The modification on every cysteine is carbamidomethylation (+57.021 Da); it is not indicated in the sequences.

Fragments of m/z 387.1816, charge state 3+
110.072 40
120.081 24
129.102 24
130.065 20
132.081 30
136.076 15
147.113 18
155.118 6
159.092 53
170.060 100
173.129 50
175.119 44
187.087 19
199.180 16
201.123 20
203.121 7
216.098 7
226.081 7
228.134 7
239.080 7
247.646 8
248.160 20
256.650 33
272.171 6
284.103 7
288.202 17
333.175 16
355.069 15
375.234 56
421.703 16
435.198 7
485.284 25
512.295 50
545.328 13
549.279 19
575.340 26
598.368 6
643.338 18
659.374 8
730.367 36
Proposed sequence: WNESMHSLR - confident, 99%
Mods: none; Precursor mass error: -0.9 ppm; Matched intensity: 47%; Species: Homo sapiens
Explained peaks:
110.072 40 H immonium
120.081 24 n/a
129.102 24 n/a
130.065 20 n/a
132.081 30 n/a
136.076 15 n/a
147.113 18 n/a
155.118 6 n/a
159.092 53 W immonium
170.060 100 n/a
173.129 50 SL-CO internal
175.119 44 y1
187.087 19 n/a
199.180 16 n/a
201.123 20 SL internal
203.121 7 n/a
216.098 7 n/a
226.081 7 n/a
228.134 7 n/a
239.080 7 n/a
247.646 8 y4-H2O^2
248.160 20 n/a
256.650 33 y4^2
272.171 6 n/a
284.103 7 b2-NH3
288.202 17 y2
333.175 16 n/a
355.069 15 n/a
375.234 56 y3
421.703 16 n/a
435.198 7 n/a
485.284 25 n/a
512.295 50 y4
545.328 13 n/a
549.279 19 n/a
575.340 26 n/a
598.368 6 n/a
643.338 18 y5
659.374 8 n/a
730.367 36 y6

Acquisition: Biological source: Homo sapiens. Frag. method: HCD.